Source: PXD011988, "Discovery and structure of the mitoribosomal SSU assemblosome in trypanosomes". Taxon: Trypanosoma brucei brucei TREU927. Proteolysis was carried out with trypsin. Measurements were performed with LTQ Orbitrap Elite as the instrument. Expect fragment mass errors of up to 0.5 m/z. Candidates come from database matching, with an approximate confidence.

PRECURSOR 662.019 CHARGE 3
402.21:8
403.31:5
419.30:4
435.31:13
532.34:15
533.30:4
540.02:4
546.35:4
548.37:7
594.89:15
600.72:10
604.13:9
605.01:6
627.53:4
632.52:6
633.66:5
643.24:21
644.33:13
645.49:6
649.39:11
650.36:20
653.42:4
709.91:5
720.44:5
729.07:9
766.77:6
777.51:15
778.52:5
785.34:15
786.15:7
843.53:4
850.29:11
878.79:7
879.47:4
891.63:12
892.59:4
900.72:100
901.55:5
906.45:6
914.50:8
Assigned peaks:
| m/z | ion |
|---|---|
| 435.31 | y3 |
| 548.37 | y4 |
| 649.39 | y5 |
| 720.44 | y6 |
| 777.51 | y7 |
| 906.45 | y8 |
| 729.07 | y13++ |
| 785.34 | y14++ |
| 850.29 | y15++ |
| 900.72 | y16++ |
| 891.63 | y16-H2O++ |
| 778.52 | y7 isotope |
Top hit: AITELQASELEGATLFLR with a sodium ion in place of a proton (+21.982 Da); the site is not settled
How sure: 90%
Measured neutral mass: 1983.035 Da